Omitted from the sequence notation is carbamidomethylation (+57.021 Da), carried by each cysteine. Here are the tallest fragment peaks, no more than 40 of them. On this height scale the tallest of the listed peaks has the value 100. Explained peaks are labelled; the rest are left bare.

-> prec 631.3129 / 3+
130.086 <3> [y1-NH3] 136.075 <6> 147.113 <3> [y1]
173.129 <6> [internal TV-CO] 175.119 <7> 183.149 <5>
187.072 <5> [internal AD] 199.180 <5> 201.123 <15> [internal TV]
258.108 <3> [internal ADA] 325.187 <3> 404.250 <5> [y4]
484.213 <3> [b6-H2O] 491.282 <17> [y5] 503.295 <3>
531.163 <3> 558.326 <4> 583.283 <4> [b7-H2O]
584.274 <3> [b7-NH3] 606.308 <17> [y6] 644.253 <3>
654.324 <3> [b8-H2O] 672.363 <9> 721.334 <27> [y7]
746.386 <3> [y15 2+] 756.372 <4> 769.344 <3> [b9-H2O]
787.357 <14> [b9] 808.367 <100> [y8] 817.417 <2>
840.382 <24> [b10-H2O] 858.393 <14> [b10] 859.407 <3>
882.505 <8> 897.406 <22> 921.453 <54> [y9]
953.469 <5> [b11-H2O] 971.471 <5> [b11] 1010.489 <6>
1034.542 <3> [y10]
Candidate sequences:
* AGGTNTVADAIISDDSGSIK - 99%
Modified residues: none
Chemical formula: C77H130N22O33
Error: -0.1 ppm
Backbone bonds with an ion: 10 of 19
Protein: Putative nucleic acid binding OB-fold tRNA/helicase-type (NVIE_009740, A0A060HPR7)
Residues: 32-51
Stretches of unproven order: A1-N5, T6-D9, G17-I19

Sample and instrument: Sample source (organism): Nitrososphaera viennensis EN76. Conditions of this sample: strain: EN76; material: cells; treatment: copper limitation (TETA chelator); time: 13 days; extract: TRIzol protein extract. Protein cleavage by trypsin. Tandem mass spectra were obtained on Q Exactive Plus. Fragment peaks have been charge-reduced to 1+ wherever their charge could be determined.